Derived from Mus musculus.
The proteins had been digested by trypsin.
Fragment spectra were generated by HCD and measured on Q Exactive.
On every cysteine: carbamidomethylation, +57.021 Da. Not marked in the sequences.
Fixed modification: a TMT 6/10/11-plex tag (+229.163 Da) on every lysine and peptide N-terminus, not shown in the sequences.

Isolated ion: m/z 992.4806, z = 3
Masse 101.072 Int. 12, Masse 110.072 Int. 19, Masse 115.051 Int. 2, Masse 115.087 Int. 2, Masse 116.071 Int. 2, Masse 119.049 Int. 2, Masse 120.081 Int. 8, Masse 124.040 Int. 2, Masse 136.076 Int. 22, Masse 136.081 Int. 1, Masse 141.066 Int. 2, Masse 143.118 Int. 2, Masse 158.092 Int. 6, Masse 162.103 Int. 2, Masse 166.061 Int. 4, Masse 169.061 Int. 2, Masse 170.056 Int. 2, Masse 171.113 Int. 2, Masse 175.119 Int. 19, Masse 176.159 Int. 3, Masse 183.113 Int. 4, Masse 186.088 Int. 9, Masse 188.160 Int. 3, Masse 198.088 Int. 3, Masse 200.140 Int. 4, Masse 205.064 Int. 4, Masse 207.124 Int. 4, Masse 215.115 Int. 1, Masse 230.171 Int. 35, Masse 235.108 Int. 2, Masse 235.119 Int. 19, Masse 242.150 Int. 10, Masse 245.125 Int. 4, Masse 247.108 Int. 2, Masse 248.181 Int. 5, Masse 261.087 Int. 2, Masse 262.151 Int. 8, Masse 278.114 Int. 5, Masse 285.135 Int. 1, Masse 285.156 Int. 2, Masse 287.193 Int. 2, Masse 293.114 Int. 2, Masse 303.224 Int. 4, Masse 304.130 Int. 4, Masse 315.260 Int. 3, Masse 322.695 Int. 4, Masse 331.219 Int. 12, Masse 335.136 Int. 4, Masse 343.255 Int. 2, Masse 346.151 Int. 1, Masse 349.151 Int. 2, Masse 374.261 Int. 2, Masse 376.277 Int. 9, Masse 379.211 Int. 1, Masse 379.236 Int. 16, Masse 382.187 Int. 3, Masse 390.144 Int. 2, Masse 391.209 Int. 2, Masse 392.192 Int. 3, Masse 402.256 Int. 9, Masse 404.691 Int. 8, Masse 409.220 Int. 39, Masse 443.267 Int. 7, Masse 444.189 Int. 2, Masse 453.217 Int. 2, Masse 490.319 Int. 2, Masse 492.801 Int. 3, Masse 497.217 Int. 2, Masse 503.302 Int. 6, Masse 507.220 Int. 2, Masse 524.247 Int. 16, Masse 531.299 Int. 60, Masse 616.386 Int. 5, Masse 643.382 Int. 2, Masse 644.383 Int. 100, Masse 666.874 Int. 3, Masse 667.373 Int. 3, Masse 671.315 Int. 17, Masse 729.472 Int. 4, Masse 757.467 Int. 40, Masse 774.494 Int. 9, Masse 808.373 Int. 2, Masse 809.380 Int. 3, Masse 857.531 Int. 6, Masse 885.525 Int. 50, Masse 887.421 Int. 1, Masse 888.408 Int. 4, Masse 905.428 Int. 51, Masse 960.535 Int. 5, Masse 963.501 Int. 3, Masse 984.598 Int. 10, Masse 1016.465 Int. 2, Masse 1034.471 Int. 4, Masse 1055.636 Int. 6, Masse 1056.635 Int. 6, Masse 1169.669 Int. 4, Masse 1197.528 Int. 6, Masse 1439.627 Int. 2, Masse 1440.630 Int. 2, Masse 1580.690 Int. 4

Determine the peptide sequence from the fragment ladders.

The precursor, m/z 992.4806 with charge state 3+, has neutral mass 2974.420 Da.

The y series is read from the C-terminus and starts from water plus a proton (19.018):
y1 175.119: +156.101 = R
y2 262.151: +87.032 = S
y3 409.220: +147.069 = F
y4 524.247: +115.027 = D
y5 671.315: +147.068 = F
y6 808.373: +137.058 = H
y7 905.428: +97.055 = P
y8 1034.471: +129.043 = E
y9 1197.528: +163.057 = Y
y? 1439.627: +242.099 = a gap, perhaps N + Q
Delta mass, final y ion to intact peptide (MH+): 1535.80 = a gap of unknown composition

b ladder (N-terminus first), start = proton (1.007):
b1 331.219: +330.212 = T with the terminal +229.16
b2 402.256: +71.037 = A
b3 531.299: +129.043 = E
b4 644.383: +113.084 = L/I
b5 757.467: +113.084 = L/I
b6 885.525: +128.058 = Q
b7 984.598: +99.073 = V
b8 1055.636: +71.038 = A
b9 1169.669: +114.033 = N

Given the precursor mass, the b ion at 1169.669 and the y ion at 1439.627 break bonds that are 367.14 apart: a gap of unknown composition

The steps fix TAELLQVAN[367.14][242.099]YEPHFDFSR, where a mass stands for residues that they leave open. Each L may be isoleucine.

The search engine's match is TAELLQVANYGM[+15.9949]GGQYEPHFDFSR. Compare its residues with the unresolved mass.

YGM[+15.9949] weighs 367.120, for the gap of 367.14.
GGQ weighs 242.102, for the gap of 242.099.
Calculated mass 2974.412 Da; observed 2974.420 Da.

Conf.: 99%
What each peak is: b4 = 644.383, b3 = 531.299, y7 = 905.428, b6 = 885.525, b5 = 757.467, y3 = 409.220, intact tag = 230.171, imm. Y = 136.076, internal PH = 235.119, y1 = 175.119, imm. H = 110.072, y5 = 671.315, y4 = 524.247, imm. Q = 101.072, b1 = 331.219, b7 = 984.598, internal LQ = 242.150, b2 = 402.256, internal AN = 186.088, y2 = 262.151, imm. F = 120.081, y6 2+ = 404.691, b8 13C = 1056.635, a6 = 857.531, y9 = 1197.528, a3 = 503.302, b8 = 1055.636, y1-NH3 = 158.092, a4 = 616.386, internal NY = 278.114, internal PH-CO = 207.124, b9 = 1169.669, y8 = 1034.471, internal GM[+15.9949] = 205.064, a5 = 729.472, y7-NH3 = 888.408, internal NYG = 335.136, y2-NH3 = 245.125, a1 = 303.224, internal PHF = 382.187, y3-NH3 = 392.192, y8-H2O = 1016.465, y3-H2O = 391.209, y12 13C = 1440.630, internal GG = 115.051, internal VA = 171.113, internal ANY = 349.151, internal FS = 235.108, y12 = 1439.627, y4-NH3 = 507.220, internal PHFD = 497.217, internal VA-CO = 143.118, a2 = 374.261, y7 2+ = 453.217, y6 = 808.373, internal VAN = 285.156, internal M[+15.9949]GGQ = 390.144, internal YE = 293.114, y7-H2O = 887.421, internal HF = 285.135